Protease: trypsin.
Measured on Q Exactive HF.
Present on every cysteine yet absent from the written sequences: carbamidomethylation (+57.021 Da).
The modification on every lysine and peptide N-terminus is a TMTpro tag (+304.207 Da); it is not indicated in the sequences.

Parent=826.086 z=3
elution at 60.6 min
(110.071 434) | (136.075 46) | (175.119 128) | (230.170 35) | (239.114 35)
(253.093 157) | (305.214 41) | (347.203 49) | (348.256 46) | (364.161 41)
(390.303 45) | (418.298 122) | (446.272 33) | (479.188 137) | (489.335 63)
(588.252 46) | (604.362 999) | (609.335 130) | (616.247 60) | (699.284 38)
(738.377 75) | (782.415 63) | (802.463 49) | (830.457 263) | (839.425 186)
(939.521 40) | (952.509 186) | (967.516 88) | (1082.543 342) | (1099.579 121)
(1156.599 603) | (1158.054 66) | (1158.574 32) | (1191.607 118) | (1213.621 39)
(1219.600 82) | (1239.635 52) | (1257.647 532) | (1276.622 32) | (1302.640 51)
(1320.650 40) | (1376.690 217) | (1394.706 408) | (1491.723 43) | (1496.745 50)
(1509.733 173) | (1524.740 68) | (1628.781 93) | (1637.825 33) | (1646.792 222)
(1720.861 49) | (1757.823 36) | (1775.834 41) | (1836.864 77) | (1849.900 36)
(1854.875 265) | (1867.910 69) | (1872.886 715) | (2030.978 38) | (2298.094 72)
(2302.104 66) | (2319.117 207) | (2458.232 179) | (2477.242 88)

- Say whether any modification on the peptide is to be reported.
  No modifications to list.

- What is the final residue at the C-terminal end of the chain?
  Arginine (R)

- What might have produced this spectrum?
  1. IADPEHDHTGFLTEYVATR (confidence 99%)

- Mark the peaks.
  - immonium H, 110.071
- immonium Y, 136.075
- y1+, 175.119
- HT internal, 239.114
- HD internal, 253.093
- tag ion, 305.214
- y3+, 347.203
- PEH internal, 364.161
- a1+, 390.303
- b1+, 418.298
- y4+, 446.272
- DPEH internal, 479.188
- b2+, 489.335
- b3+, 604.362
- y5+, 609.335
- PEHDH internal, 616.247
- y6+, 738.377
- a5+, 802.463
- b5+, 830.457
- y7+, 839.425
- a6+, 939.521
- y8+, 952.509
- b6+, 967.516
- b7+, 1082.543
- y9+, 1099.579
- y10+, 1156.599
- a8+, 1191.607
- b8+, 1219.600
- y11-H2O+, 1239.635
- y11+, 1257.647
- b9-H2O+, 1302.640
- b9+, 1320.650
- y12-H2O+, 1376.690
- y12+, 1394.706
- y13-H2O+, 1491.723
- a11+, 1496.745
- y13+, 1509.733
- b11+, 1524.740
- y14-H2O+, 1628.781
- b12+, 1637.825
- y14+, 1646.792
- b13-H2O+, 1720.861
- y15-H2O+, 1757.823
- y15+, 1775.834
- b14-H2O+, 1849.900
- y16-H2O+, 1854.875
- b14+, 1867.910
- y16+, 1872.886
- b15+, 2030.978

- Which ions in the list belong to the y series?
  y1, y3, y4, y5, y6, y7, y8, y9, y10, y11, y12, y13, y14, y15 and y16.

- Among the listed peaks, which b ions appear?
  b1, b2, b3, b5, b6, b7, b8, b9, b11, b12, b14 and b15.

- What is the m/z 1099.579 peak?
  Ion y9+ is the peak at m/z 1099.579: the last 9 residues (FLTEYVATR), charge 1+.